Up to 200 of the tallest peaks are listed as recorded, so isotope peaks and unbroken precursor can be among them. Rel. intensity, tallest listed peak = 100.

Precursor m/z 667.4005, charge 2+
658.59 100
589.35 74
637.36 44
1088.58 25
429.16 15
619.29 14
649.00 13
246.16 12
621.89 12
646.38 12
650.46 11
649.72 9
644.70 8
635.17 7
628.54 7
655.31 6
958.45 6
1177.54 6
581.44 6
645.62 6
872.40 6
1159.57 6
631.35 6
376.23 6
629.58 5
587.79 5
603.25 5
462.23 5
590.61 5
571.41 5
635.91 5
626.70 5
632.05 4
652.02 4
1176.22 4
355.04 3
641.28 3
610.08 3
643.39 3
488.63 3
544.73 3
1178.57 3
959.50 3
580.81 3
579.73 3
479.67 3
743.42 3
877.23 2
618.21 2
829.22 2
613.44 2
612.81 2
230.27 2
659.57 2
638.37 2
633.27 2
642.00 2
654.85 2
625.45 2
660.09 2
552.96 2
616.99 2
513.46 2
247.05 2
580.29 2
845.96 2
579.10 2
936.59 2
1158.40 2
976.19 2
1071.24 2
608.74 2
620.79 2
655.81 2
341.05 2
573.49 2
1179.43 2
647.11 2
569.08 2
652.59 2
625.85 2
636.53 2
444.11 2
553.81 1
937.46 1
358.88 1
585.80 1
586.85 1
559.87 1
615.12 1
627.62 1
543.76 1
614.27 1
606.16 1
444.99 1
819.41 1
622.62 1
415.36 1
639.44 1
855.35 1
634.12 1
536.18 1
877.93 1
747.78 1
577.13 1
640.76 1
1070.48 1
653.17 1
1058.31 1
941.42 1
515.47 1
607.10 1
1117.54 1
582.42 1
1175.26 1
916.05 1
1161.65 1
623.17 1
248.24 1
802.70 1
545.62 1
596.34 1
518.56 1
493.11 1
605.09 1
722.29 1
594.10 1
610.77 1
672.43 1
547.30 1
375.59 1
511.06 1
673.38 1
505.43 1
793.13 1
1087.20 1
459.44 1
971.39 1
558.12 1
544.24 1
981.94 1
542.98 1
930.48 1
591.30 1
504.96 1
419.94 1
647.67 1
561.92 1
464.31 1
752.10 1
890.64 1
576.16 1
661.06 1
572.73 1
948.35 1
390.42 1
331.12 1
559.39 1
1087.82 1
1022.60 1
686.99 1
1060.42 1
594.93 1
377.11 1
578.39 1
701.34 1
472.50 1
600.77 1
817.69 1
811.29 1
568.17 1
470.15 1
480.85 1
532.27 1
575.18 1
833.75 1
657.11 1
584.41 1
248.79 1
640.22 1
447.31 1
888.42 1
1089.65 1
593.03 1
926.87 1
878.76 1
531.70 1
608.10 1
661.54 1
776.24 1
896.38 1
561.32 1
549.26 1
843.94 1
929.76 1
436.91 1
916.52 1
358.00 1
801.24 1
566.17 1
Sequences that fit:
  (+229.16)-K(+229.16)RESEAR - 85%
Mods: a TMT 6/10/11-plex tag on the N-terminus and a TMT 6/10/11-plex tag on K1
Calculated monoisotopic mass: 1332.7879 Da
Mass error: -1.1 ppm
Cleavages seen: 4 of 6
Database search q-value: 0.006
Neutral mass: 1332.786 Da
Stretches of unproven order: K1-R2, S4-E5
Annotation:
- y2, 246.16
- y4, 462.23
- b2, 743.42
- b3, 872.40
- b5, 1088.58
- b6, 1159.57
- parent-H2O++, 658.59
- b5 isotope, 1089.65

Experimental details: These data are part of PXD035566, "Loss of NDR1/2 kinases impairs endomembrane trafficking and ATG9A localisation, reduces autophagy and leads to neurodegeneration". Organism: Mus musculus. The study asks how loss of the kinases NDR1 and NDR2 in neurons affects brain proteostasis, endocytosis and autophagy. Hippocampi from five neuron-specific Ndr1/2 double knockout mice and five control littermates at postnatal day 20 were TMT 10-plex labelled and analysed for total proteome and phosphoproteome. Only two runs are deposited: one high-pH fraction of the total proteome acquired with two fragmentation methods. Sample conditions: strain: C57BL/6J background; material: hippocampus; time: postnatal day 20; extract: total proteome (phospho-enrichment flow-through), high-pH reversed-phase fraction; tmt mix: 5 control and 5 Ndr1/2 double knockout hippocampi; fraction: high-pH fraction 4. Peptides were produced with trypsin as the protease. For these measurements the instrument was Orbitrap Eclipse and fragmentation was done by CID. MS2 resolution: low (0.5 m/z tolerance).